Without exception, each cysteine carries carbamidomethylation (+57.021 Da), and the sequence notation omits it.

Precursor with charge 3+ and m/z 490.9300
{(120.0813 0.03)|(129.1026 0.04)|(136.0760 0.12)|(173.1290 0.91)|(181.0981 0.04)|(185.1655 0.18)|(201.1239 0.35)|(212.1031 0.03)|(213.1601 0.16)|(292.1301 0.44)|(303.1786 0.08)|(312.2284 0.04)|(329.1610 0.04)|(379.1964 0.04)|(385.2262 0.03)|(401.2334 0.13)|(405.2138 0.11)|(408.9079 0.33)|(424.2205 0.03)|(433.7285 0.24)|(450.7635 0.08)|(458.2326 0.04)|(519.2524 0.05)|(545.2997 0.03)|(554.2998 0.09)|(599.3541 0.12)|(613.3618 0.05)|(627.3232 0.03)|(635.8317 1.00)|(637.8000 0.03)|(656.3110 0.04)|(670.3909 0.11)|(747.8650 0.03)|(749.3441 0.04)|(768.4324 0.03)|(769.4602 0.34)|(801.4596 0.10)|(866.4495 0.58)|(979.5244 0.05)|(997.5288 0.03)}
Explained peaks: {"y2": 303.1786, "y4": 519.2524, "y5": 656.3110, "y7": 866.4495, "y7²⁺": 433.7285, "y8": 979.5244, "y9²⁺": 554.2998, "y10²⁺": 635.8317, "y10³⁺": 424.2205, "b2": 201.1239, "y9-H2O²⁺": 545.2997, "y10-NH3²⁺": 627.3232, "a2": 173.1290, "int(YQ)": 292.1301, "int(YQI)": 405.2138, "immonium Y": 136.0760}
Proposed sequence: TVYQIPIHSEQR
Match confidence: 99%
Modifications: none
Chemical formula: C65H103N19O20
Precursor mass error: +3.7 ppm
Matched intensity: 66%
Bonds covered: 7 of 11
Protein match: Zinc phosphodiesterase ELAC protein 2 (ELAC2, Q9BQ52)
Position in protein: 179-190
Species: Homo sapiens
Residues the ladder does not order: T1-V2, P6-I7, S9-E10, Q11-R12

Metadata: Material from Homo sapiens was analysed. For these spectra the fragmentation method was HCD.